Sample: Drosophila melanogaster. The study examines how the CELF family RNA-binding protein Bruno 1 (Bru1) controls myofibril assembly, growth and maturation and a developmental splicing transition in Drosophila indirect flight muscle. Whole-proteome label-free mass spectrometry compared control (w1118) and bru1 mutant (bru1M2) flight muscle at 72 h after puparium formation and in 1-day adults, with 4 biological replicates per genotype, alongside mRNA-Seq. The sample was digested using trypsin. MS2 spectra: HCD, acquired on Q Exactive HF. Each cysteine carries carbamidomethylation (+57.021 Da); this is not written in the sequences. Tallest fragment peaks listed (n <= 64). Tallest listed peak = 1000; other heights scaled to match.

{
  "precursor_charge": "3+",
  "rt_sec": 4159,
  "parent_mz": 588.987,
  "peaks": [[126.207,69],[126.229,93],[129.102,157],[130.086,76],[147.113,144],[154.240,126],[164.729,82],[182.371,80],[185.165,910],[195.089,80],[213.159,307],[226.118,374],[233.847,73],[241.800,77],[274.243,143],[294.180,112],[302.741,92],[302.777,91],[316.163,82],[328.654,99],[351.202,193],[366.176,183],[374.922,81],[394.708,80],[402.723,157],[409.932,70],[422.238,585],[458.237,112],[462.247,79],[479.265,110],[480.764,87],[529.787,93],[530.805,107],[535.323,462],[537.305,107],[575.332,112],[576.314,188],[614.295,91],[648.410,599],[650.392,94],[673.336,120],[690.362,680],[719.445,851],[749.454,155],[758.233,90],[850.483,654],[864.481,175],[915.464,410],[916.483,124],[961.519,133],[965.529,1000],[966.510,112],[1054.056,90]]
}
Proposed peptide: NPLHIDPQMALLAGFK
Estimated confidence: high
Alternatives: nothing close
Molecular formula: C81H129N21O21S
Calculated monoisotopic mass: 1763.9393 Da
Explained intensity: 55%
Cleavages seen: 11 of 15
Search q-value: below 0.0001
Source protein: Peroxisomal multifunctional enzyme type 2 (Mfe2, Q9VXJ0)
Protein positions: 498-513
Species: Drosophila melanogaster
Precursor neutral mass: 1763.939 Da
Matched peaks: y7 719.445, b6 690.362, y8 850.483, y6 648.410, y4 422.238, y5 535.323, b8 915.464, PQ internal 226.118, y3 351.202, PLHID internal 576.314, HID internal 366.176, y1-18 129.102, y1 147.113, y9-17 961.519, b6-17 673.336, y2 294.180, b8^2 458.237, b5 575.332, y10-17^2 529.787, b4 462.247, y1-17 130.086
Apparently also in the isolation window: VLTDVLNYLK (2+), giving b2 213.159, y4 537.305, y6 749.454, y7 864.481, y8 965.529